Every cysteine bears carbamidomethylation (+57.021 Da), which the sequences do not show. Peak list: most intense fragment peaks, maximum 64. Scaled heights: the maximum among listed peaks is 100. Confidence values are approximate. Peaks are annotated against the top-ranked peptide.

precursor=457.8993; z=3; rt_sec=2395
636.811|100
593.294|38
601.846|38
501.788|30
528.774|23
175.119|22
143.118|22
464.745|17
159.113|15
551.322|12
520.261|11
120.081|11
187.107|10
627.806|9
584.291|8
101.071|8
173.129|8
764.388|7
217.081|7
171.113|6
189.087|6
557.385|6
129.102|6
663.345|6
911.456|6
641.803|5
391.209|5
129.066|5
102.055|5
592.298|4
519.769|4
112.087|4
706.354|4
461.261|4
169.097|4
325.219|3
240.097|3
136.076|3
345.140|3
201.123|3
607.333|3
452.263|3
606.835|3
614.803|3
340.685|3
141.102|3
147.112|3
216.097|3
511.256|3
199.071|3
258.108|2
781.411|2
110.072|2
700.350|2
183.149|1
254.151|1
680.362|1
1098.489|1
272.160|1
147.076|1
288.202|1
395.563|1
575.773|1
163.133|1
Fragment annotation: 175.119 -> y1 +R, 680.362 -> y5, 340.685 -> y5^2, 781.411 -> y6 +T, 391.209 -> y6^2, 464.745 -> y7^2 +F, 528.774 -> y8^2 +Q, 593.294 -> y9^2 +E, 636.811 -> y10^2 +S, 187.107 -> b2 +VS, 461.261 -> y3-17, 592.298 -> y4-17, 663.345 -> y5-17, 764.388 -> y6-17, 911.456 -> y7-17, 519.769 -> y8-18^2, 520.261 -> y8-17^2, 584.291 -> y9-18^2, 627.806 -> y10-18^2, 169.097 -> b2-18, 159.113 -> a2, 189.087 -> internal SE-28, 199.071 -> internal SE-18, 217.081 -> internal SE, 240.097 -> internal EQ-18, 258.108 -> internal EQ, 345.140 -> internal SEQ, 101.071 -> Q immonium, 102.055 -> E immonium, 112.087 -> R-17 immonium, 120.081 -> F immonium
Top hit: VSEQFTAMFRR (firm)
Monoisotopic mass: 1370.6765 Da; Explained intensity: 65%; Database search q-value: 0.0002; Order taken from the database: A7-R10

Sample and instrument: The proteins were cleaved with trypsin. The instrument in this experiment was Q Exactive HF.